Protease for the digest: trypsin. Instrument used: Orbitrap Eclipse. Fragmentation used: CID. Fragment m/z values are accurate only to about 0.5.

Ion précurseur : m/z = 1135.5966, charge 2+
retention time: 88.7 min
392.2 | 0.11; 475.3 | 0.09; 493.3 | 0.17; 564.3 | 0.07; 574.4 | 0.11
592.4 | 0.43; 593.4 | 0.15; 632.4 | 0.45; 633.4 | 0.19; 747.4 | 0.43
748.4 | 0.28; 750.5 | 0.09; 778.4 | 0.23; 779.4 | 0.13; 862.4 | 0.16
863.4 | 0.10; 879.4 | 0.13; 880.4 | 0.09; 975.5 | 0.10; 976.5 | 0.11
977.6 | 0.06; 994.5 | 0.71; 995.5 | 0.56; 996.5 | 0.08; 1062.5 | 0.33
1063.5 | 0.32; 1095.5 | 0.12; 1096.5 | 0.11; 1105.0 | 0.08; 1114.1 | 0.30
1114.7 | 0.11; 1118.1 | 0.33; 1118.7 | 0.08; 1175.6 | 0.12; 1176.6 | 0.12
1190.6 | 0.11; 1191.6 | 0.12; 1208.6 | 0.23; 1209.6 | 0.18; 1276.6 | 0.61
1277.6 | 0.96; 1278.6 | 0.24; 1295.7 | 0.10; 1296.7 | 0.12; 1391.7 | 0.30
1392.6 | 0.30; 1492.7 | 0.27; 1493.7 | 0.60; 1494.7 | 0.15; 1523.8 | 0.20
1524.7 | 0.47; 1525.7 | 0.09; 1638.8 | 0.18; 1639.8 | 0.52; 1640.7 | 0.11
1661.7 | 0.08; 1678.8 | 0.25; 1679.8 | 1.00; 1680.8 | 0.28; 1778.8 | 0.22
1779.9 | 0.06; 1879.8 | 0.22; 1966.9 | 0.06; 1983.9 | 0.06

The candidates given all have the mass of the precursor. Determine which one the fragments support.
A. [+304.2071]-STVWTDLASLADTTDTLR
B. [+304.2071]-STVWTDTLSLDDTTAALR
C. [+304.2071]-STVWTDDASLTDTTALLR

Choice B ([+304.2071]-STVWTDTLSLDDTTAALR). Matched b and y fragment ions: 11 for A, 21 for B and 11 for C.

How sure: 99%
Fragment matches:
392.2 → b(1)
475.3 → b(2)-H2O
493.3 → b(2)
564.3 → a(3)
574.4 → b(3)-H2O
592.4 → b(3)
593.4 → b(3) isotope
632.4 → y(6)
633.4 → y(6) isotope
747.4 → y(7)
750.5 → a(4)
778.4 → b(4)
779.4 → b(4) isotope
862.4 → y(8)
863.4 → y(8) isotope
879.4 → b(5)
880.4 → b(5) isotope
975.5 → y(9)
976.5 → b(6)-H2O
977.6 → b(6)-H2O isotope
994.5 → b(6)
995.5 → b(6) isotope
1062.5 → y(10)
1095.5 → b(7)
1175.6 → y(11)
1190.6 → b(8)-H2O
1191.6 → b(8)-NH3
1208.6 → b(8)
1209.6 → b(8) isotope
1276.6 → y(12)
1277.6 → b(9)-H2O
1278.6 → b(9)-H2O isotope
1295.7 → b(9)
1391.7 → y(13)
1392.6 → y(13) isotope
1492.7 → y(14)
1523.8 → b(11)
1638.8 → b(12)
1661.7 → y(15)-NH3
1678.8 → y(15)